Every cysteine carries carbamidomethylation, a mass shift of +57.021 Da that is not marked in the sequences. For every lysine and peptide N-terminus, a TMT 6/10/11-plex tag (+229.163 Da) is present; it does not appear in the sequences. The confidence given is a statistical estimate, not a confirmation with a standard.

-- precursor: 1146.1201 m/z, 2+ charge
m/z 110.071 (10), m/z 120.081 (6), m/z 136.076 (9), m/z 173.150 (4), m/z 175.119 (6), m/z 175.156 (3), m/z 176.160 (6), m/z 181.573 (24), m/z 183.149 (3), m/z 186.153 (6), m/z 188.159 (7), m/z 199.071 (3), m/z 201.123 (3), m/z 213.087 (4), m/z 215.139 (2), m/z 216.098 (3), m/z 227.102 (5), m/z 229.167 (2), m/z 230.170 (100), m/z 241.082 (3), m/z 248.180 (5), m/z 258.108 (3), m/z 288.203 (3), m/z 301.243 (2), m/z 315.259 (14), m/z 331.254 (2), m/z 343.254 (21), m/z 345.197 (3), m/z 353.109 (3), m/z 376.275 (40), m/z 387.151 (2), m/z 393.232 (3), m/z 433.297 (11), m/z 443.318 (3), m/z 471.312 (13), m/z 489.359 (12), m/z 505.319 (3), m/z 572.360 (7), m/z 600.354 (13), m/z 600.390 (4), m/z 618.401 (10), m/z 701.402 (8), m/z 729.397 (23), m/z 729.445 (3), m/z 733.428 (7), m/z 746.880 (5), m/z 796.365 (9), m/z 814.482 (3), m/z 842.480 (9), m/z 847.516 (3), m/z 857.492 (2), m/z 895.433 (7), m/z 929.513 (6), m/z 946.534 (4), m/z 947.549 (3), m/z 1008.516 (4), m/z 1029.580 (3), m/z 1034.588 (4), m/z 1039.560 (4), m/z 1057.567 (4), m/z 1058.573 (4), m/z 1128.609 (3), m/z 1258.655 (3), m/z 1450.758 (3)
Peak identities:
| m/z | ion |
|---|---|
| 230.170 | whole tag |
| 315.259 | a1 |
| 343.254 | b1 |
| 376.275 | y1 |
| 387.151 | internal QEE |
| 443.318 | a2 |
| 471.312 | b2 |
| 489.359 | y2 |
| 572.360 | a3 |
| 600.354 | b3 |
| 600.390 | y3-H2O |
| 618.401 | y3 |
| 701.402 | a4 |
| 729.397 | b4 |
| 733.428 | y4 |
| 814.482 | a5 |
| 842.480 | b5 |
| 929.513 | b6 |
| 1029.580 | a7 |
| 1034.588 | y7 |
| 1039.560 | b7-H2O |
| 1057.567 | b7 |
| 1058.573 | b7 13C |
| 1128.609 | b8 |
Putative peptide: LQEELSQAESTIDELK (prob. 0.99)
Modified residues: only the fixed ones
Elemental formula: C93[13C]8H169N21[15N]2O36
Calculated monoisotopic mass: 2290.2310 Da
Share of listed intensity explained: 62%
Backbone bonds with an ion: 13 of 15
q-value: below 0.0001
Source protein: Dynactin subunit 1 (Dctn1, O08788)
Location: 412-427
Neutral mass: 2290.226 Da

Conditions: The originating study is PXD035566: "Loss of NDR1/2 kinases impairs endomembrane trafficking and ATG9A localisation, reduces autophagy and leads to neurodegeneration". Taxonomy: Mus musculus. Sample details: strain: C57BL/6J background; material: hippocampus; time: postnatal day 20; extract: total proteome (phospho-enrichment flow-through), high-pH reversed-phase fraction; tmt mix: 5 control and 5 Ndr1/2 double knockout hippocampi; fraction: high-pH fraction 4. Enzyme: trypsin. MS/MS on Orbitrap Eclipse, fragmentation by HCD.